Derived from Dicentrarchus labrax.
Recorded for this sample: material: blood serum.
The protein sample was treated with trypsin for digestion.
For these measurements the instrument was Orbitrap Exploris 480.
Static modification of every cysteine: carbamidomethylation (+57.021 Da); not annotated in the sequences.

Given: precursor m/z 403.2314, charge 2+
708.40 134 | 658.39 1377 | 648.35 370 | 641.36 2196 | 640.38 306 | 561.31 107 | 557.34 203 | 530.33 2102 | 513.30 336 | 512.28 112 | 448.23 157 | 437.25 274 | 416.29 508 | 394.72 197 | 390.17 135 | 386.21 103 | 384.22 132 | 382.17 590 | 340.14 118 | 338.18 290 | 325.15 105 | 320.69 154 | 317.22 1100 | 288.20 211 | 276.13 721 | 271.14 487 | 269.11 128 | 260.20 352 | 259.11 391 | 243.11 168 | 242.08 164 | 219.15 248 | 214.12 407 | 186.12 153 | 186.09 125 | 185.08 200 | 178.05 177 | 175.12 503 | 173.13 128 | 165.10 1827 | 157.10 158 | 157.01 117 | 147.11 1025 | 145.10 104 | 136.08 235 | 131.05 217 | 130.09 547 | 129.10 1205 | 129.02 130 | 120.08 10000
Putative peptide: FQNVGLK, firm, 99%
Mods: none | Elemental formula: C37H60N10O10 | Theoretical neutral mass: 804.4494 Da | Precursor error: -1.4 ppm | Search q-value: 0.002 | Observed mass: 804.448 Da | Residues the ladder does not order: none
Ions assigned:
| m/z | ion |
|---|---|
| 120.08 | imm. F |
| 129.10 | y1-H2O |
| 130.09 | y1-NH3 |
| 147.11 | y1 |
| 157.10 | internal VG |
| 186.12 | internal NV-CO |
| 214.12 | internal NV |
| 243.11 | internal QN |
| 259.11 | b2-NH3 |
| 260.20 | y2 |
| 271.14 | internal NVG |
| 276.13 | b2 |
| 317.22 | y3 |
| 384.22 | internal NVGL |
| 390.17 | b3 |
| 394.72 | precursor-NH3++ |
| 416.29 | y4 |
| 513.30 | y5-NH3 |
| 530.33 | y5 |
| 641.36 | y6-NH3 |
| 658.39 | y6 |